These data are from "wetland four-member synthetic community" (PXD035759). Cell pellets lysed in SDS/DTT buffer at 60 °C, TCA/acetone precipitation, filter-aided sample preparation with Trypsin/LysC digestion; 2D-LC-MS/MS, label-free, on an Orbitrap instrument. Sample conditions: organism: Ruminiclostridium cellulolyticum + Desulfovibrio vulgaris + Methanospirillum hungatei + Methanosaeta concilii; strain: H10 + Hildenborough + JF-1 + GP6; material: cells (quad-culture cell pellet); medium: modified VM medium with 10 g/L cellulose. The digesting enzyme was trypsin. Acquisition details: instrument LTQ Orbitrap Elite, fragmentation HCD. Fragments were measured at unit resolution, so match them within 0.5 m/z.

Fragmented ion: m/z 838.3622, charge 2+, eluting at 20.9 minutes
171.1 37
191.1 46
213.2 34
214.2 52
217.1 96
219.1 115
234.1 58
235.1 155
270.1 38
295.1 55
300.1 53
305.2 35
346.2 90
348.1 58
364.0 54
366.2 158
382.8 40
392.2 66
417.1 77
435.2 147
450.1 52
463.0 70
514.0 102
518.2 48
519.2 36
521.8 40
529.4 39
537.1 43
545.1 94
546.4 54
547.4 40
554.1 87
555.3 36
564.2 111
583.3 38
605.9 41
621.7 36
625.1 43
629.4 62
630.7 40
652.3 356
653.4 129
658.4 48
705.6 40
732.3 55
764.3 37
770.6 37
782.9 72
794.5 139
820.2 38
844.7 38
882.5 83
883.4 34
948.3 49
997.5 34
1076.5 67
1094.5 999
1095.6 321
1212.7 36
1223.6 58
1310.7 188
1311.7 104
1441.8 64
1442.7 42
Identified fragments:
234.1 y2
305.2 y3
392.2 y4
555.3 y5
652.3 y6
882.5 y8
997.5 y9
1094.5 y10
1223.6 y11
1310.7 y12
219.1 b2
366.2 b3
217.1 y2-NH3
1076.5 y10-H2O
348.1 b3-H2O
435.2 b4-H2O
564.2 b5-H2O
191.1 a2
554.1 a5
653.4 y6 isotope
883.4 y8 isotope
1095.6 y10 isotope
1311.7 y12 isotope
Best candidate: AFM(+15.99)SEPDTEPYSASK
Match confidence: confident
Mods: oxidation on M3; Molecular formula: C72H106N16O28S; Monoisotopic mass: 1674.7083 Da; Error: +0.9 ppm; Explained intensity: 60%; Bonds covered: 11 of 14; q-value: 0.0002; Protein match: Short-chain dehydrogenase/reductase SDR (Ccel_1173, B8I030); Neutral mass: 1674.710 Da; Stretches of unproven order: A1-F2, T8-E9, S14-K15